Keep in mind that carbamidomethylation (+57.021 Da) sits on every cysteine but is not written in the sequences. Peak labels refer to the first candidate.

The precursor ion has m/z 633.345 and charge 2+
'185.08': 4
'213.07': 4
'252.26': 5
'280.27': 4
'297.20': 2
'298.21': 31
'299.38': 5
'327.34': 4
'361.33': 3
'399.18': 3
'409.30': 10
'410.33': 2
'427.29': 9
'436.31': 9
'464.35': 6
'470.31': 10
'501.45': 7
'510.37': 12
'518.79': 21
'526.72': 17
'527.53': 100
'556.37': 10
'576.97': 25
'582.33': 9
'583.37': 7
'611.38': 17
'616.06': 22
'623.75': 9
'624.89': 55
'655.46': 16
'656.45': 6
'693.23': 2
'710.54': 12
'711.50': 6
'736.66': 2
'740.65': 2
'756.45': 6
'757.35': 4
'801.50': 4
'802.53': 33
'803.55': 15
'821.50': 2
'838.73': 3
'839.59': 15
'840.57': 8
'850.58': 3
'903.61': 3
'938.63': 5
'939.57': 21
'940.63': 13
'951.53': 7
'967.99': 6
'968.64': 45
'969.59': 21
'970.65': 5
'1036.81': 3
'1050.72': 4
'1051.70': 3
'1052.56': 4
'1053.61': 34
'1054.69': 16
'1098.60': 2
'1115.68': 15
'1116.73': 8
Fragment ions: y2-H2O (280.27), y2 (298.21), b3 (327.34), y3-H2O (409.30), y3 (427.29), a4 (436.31), b4 (464.35), y7++ (470.31), y8++ (527.53), y4 (556.37), y9++ (576.97), b5 (611.38), y5 (655.46), y5 M+1 (656.45), b6 (710.54), b6 M+1 (711.50), y6 (802.53), y6 M+1 (803.55), b7-H2O (821.50), b7 (839.59), b7 M+1 (840.57), y7 (939.57), y7 M+1 (940.63), b8-NH3 (951.53), b8 (968.64), b8 M+1 (969.59), y8 (1053.61), y8 M+1 (1054.69), b9-NH3 (1098.60), b9 (1115.68), b9 M+1 (1116.73)
Possible sequences:
#1 LVNHFVEEFK[+4.0251] [confident, 99%]
Mods: a SILAC label on K10
Elemental formula: C60H84[2H]4N14O16
Calculated monoisotopic mass: 1264.6754 Da
Matched intensity: 68%
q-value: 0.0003
Protein's organism: Homo sapiens
Order not fixed by the main ion series: none

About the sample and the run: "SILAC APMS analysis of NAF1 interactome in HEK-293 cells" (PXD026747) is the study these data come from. Species: Homo sapiens. Digestion was done with trypsin. For these measurements the instrument was LTQ Orbitrap Elite. Fragment masses are of low resolution, good to about 0.5 m/z.